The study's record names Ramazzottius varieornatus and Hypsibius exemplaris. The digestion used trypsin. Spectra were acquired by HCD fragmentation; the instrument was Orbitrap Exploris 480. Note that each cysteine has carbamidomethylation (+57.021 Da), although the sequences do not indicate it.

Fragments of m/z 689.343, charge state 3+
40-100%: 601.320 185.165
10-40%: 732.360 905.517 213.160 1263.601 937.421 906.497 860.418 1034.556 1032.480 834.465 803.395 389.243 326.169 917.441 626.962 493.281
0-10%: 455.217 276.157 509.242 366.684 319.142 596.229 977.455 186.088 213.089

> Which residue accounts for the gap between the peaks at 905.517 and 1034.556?
A gap of 129.039 fits glutamate (E), residue mass 129.043.

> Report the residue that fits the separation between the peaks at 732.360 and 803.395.
The gap equals 71.035 and corresponds to alanine (A), which has a residue mass of 71.037.

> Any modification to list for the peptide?
Negative.

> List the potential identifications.
1) LVILHEEAEDGGAMPDLEK	99%

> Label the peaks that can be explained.
a2 at 185.165; internal GGA at 186.088; internal PD at 213.089; b2 at 213.160; y2 at 276.157; internal PDL at 326.169; y6 2+ at 366.684; y3 at 389.243; internal PDLE at 455.217; internal ILHE at 493.281; y5 at 601.320; y6 at 732.360; y7 at 803.395; b7 at 834.465; y8 at 860.418; b8 at 905.517; y9 at 917.441; y10 at 1032.480; b9 at 1034.556; b12 at 1263.601

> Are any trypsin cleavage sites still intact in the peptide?
No.